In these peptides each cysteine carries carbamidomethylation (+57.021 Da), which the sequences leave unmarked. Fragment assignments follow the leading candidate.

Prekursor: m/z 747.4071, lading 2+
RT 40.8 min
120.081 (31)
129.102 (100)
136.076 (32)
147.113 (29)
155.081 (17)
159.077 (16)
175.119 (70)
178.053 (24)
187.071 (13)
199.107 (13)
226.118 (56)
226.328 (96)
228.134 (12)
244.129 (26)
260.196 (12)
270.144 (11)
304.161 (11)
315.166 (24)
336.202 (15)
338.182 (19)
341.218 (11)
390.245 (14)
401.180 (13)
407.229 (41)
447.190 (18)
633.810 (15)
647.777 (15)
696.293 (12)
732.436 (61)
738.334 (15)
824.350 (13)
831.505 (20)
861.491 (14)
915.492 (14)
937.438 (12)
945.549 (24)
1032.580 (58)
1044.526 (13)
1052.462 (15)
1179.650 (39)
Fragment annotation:
y1+ 147.113
y3+ 390.245
y7+ 732.436
y8+ 831.505
y9+ 945.549
y10+ 1032.580
y11+ 1179.650
b3+ 244.129
b4+ 315.166
y1-H2O+ 129.102
b2-H2O+ 155.081
b3-H2O+ 226.118
immonium F 120.081
Likeliest peptide: ATAAFSNVGTAISRK, 99%
PTMs: none; Chemical formula: C64H108N20O21; Calculated mass: 1492.7998 Da; Precursor mass error: -0.1 ppm; Share of listed intensity explained: 47%; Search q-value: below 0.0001; From protein: TPD52 like 1 (Tpd52l1, A0A8I6G8U7); Precursor neutral mass: 1492.800 Da

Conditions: Sample organism: Rattus norvegicus. The sample: strain: Brown Norway; material: visual cortex; treatment: orchiectomy. The sample was digested using trypsin. Data were collected on Orbitrap Exploris 480.